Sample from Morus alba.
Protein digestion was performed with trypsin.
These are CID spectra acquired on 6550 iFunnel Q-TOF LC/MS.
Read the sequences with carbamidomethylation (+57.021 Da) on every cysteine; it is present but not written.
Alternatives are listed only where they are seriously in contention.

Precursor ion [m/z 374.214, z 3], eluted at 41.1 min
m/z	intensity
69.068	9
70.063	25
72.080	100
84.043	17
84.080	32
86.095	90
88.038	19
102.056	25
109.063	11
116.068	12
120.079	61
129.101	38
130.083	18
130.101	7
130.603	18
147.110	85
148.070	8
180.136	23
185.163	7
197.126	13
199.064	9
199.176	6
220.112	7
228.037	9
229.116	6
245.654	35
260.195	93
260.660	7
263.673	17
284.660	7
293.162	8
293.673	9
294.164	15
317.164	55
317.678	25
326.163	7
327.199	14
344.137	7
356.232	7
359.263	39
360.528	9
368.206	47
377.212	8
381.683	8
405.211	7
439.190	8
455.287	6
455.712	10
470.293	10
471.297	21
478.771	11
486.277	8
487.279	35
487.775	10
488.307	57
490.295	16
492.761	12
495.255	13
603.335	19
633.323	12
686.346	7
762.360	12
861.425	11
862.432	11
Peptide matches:
  FKEIDEVIK (0.90)
  FKEIDEVLK (0.05)
The I/L forms fit the peaks equally well.
PTMs: none | Molecular formula: C52H85N11O16 | Calculated monoisotopic mass: 1119.6176 Da | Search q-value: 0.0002
Fragment assignments for the first candidate:
72.080  imm. V
84.043  imm. E-H2O
84.080  imm. K-NH3
86.095  imm. L/I
88.038  imm. D
102.056  imm. E
120.079  imm. F
129.101  y1-H2O
130.083  y1-NH3
130.603  y2²⁺
147.110  y1
180.136  y3²⁺
229.116  internal-ID
260.195  y2
293.162  y5-H2O²⁺
317.164  b5²⁺
359.263  y3
368.206  prec-H2O³⁺
377.212  a3
381.683  b6²⁺
405.211  b3
470.293  y4-H2O
478.771  y8-NH3²⁺
487.279  y8²⁺
488.307  y4
603.335  y5
633.323  b5
762.360  b6
861.425  b7
862.432  b7+i